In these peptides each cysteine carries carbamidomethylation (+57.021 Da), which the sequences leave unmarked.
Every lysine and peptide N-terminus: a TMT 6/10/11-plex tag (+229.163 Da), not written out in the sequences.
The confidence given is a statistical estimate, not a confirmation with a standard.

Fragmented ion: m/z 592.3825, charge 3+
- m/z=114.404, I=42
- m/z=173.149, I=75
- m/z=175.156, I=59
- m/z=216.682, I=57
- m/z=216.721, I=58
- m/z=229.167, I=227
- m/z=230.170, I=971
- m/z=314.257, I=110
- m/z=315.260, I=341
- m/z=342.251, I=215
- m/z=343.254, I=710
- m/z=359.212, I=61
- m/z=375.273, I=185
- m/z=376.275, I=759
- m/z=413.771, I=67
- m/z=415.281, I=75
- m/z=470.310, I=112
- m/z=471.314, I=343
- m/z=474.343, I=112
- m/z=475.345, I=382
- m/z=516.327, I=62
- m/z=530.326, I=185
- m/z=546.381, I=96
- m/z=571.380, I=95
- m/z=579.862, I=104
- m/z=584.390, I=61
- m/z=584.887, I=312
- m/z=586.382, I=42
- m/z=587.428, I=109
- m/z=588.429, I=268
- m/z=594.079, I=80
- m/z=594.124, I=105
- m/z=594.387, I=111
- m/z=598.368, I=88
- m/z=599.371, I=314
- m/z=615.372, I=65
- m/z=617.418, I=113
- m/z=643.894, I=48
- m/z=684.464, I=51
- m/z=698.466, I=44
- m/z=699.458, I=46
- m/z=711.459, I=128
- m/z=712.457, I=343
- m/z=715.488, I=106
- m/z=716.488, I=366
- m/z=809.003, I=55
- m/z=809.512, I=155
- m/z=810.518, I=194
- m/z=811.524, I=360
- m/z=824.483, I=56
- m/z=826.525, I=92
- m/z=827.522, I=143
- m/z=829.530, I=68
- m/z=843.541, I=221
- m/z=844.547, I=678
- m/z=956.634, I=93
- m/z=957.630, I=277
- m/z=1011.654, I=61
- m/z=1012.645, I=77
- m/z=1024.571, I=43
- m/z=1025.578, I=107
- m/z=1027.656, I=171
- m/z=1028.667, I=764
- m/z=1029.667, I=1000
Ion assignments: 376.28 -> y1, 546.38 -> y3, 617.42 -> y4, 716.49 -> y5, 359.21 -> y8+++, 587.43 -> b1, 415.28 -> b3++, 530.33 -> b5++, 579.86 -> b6++, 643.89 -> b8++, 699.46 -> y5-NH3, 827.52 -> y6-H2O, 586.38 -> parent-H2O+++, 230.17 -> intact tag
Call: KIETEVAGLK
Certainty: 99%
Molecular formula: C72[13C]12H146N15[15N]3O22
Theoretical neutral mass: 1774.1173 Da
Mass error: +4.7 ppm
Share of listed intensity explained: 24%
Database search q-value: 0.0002
Residues the ladder does not order: T4-E5

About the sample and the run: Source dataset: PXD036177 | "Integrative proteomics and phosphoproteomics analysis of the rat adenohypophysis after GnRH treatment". Taxon: Rattus norvegicus. Proteolysis: trypsin. How were the spectra acquired? On Q Exactive HF, using HCD.